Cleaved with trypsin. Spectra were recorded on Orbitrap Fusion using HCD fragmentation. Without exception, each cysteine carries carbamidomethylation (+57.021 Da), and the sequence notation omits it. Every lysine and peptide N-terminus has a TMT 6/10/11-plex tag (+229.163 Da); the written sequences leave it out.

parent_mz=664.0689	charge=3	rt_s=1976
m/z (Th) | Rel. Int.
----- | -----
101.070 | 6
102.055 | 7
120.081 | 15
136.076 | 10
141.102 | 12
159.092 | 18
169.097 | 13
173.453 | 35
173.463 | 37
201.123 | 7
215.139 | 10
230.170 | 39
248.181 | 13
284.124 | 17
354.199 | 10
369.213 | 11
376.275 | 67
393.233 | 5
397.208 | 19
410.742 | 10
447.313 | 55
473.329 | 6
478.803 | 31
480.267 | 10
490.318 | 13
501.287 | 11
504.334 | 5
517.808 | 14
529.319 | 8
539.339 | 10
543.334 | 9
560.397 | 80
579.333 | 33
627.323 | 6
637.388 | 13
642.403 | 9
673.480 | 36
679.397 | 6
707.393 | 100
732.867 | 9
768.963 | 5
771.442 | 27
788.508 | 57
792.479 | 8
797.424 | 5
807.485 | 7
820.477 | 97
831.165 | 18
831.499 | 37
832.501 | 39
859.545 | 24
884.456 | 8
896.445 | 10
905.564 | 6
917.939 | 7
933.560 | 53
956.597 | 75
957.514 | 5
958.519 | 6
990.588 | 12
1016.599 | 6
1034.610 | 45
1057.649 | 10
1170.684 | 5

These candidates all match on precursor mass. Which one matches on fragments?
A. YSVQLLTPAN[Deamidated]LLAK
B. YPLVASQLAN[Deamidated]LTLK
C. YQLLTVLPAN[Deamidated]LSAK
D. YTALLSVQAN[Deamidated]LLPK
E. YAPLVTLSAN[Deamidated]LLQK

A; YSVQLLTPAN[Deamidated]LLAK. For the b and y ions, the match counts are 16 for A, 2 for B, 3 for C, 3 for D and 3 for E.

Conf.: confident
Assignments:
707.393 → b4
820.477 → b5
560.397 → y3
956.597 → y7
376.275 → y1
788.508 → y5
447.313 → y2
933.560 → b6
1034.610 → b7
230.170 → tag ion
673.480 → y4
579.333 → b3
478.803 → y7++
859.545 → y6
397.208 → internal PAN[Deamidated]L
284.124 → internal PAN[Deamidated]
169.097 → internal PA
141.102 → internal PA-CO
1057.649 → y8
215.139 → internal LT
136.076 → imm. Y
480.267 → b2
792.479 → a5
1016.599 → b7-H2O
101.070 → imm. Q
905.564 → a6
679.397 → a4
393.233 → b1